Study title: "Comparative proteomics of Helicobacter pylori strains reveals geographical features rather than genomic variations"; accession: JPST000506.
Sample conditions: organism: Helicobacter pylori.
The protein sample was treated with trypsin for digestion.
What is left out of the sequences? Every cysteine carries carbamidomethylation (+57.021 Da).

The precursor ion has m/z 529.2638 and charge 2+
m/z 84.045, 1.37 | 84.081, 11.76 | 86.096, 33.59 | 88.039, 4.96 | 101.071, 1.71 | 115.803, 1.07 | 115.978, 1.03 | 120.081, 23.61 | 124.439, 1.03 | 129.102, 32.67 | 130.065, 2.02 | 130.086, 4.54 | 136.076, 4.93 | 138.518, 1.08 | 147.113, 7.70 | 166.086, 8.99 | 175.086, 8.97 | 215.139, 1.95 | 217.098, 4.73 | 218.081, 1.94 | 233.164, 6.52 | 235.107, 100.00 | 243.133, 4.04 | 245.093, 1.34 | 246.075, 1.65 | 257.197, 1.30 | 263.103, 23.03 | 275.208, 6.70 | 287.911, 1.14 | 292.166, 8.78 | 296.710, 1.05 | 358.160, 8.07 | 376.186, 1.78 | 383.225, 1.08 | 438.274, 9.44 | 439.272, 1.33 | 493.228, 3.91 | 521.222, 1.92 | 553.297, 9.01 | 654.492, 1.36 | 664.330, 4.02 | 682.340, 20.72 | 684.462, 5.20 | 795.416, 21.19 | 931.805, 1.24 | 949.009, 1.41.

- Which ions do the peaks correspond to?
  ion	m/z
y1 +K	147.11
y2 +K	275.21
y3 +Y	438.27
y4 +D	553.30
y5 +E	682.34
b2 +DF	263.10
b3 +L	376.19
y1-18	129.10
y1-17	130.09
y2-18	257.20
y5-18	664.33
b2-18	245.09
a1	88.04
a2	235.11
internal LE-28	215.14
internal LE	243.13
internal YK	292.17
internal LED	358.16
internal LEDY	521.22
imm(E-18)	84.05
imm(K-17)	84.08
imm(L/I)	86.10
imm(F)	120.08
imm(Y)	136.08

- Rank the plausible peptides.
  DFLEDYKK - 99%